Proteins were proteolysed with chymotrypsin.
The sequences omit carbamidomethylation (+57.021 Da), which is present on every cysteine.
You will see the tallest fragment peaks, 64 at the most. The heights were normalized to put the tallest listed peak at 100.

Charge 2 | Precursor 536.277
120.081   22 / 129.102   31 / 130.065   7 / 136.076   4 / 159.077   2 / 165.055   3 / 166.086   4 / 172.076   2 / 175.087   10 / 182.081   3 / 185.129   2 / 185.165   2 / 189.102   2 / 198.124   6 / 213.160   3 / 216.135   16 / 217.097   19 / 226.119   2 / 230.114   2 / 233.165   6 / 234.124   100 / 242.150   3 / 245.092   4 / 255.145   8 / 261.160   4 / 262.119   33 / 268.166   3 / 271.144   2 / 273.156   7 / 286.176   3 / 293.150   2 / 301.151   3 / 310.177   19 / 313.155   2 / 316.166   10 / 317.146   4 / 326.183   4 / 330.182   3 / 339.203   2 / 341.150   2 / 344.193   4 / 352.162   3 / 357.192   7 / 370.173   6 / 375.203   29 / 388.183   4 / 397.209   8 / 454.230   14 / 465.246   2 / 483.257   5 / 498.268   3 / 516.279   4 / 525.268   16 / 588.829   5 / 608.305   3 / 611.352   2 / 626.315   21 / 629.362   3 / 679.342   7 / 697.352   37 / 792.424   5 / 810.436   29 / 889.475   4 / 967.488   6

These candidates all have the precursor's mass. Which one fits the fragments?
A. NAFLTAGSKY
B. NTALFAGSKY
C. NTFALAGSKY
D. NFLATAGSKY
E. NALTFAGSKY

The answer is D, NFLATAGSKY. Matching b and y ions: 6 for A, 5 for B, 5 for C, 10 for D and 5 for E.

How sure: 99%
Fragment assignments: Imm-F 120.081; Imm-Y 136.076; y1 182.081; int(LA) 185.129; int(SK-H2O) 198.124; int(SK) 216.135; int(TAG) 230.114; int(FL-CO) 233.165; a2 234.124; b2-NH3 245.092; int(GSK-H2O) 255.145; int(FL) 261.160; b2 262.119; int(LAT-H2O) 268.166; int(GSK) 273.156; int(LAT) 286.176; y2-NH3 293.150; int(ATAG) 301.151; y2 310.177; int(TAGS) 317.146; int(AGSK) 344.193; b3-H2O 357.192; b3 375.203; y3 397.209; y4 454.230; y5 525.268; y6-H2O 608.305; y6 626.315; y7-H2O 679.342; y7 697.352; y8-H2O 792.424; y8 810.436